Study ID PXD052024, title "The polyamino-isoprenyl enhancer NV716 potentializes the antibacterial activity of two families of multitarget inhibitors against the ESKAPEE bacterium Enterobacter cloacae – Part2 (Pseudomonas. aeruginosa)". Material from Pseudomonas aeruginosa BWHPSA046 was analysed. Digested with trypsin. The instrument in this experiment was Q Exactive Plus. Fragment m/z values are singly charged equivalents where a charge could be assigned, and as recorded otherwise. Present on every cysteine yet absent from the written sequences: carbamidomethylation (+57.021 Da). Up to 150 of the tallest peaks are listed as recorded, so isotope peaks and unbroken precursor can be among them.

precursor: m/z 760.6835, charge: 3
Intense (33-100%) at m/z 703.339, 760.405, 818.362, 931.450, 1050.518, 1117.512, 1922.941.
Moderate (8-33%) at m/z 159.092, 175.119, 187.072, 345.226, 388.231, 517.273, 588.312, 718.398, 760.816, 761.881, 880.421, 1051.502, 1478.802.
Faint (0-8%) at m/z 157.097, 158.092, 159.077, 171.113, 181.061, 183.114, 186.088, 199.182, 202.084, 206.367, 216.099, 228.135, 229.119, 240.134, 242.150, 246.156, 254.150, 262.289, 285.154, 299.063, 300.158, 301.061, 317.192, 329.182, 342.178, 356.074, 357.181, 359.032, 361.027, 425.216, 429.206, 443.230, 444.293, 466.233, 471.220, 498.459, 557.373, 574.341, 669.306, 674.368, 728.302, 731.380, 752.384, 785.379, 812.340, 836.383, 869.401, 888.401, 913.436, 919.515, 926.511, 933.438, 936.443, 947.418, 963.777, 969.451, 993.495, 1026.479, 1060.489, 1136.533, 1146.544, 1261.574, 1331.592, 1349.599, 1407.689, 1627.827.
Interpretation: GVGQSAGSYGEGIGEIDDAEAAAR - 0.99
Molecular formula: C93H146N28O39; Theoretical neutral mass: 2279.0302 Da; Precursor error: -0.7 ppm; Intensity explained: 52%; Bonds covered: 14 of 23; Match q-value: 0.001; Measured neutral mass: 2279.029 Da
Fragment matches: 818.362 y8, 1117.512 y11, 931.450 y9, 703.339 y7, 588.312 y6, 517.273 y5, 175.119 y1, 388.231 y4, 187.072 internal GE, 1060.489 y10, 317.192 y3, 246.156 y2, 186.088 internal GQ, 216.099 internal QS, 1349.599 b15, 157.097 b2, 159.077 internal SA, 342.178 b4, 229.119 internal ID, 158.092 y1-NH3, 228.135 internal GIG, 913.436 y9-H2O, 1331.592 b15-H2O, 171.113 internal GI, 300.158 internal EGI, 429.206 b5, 466.233 y9^2, 285.154 internal VGQ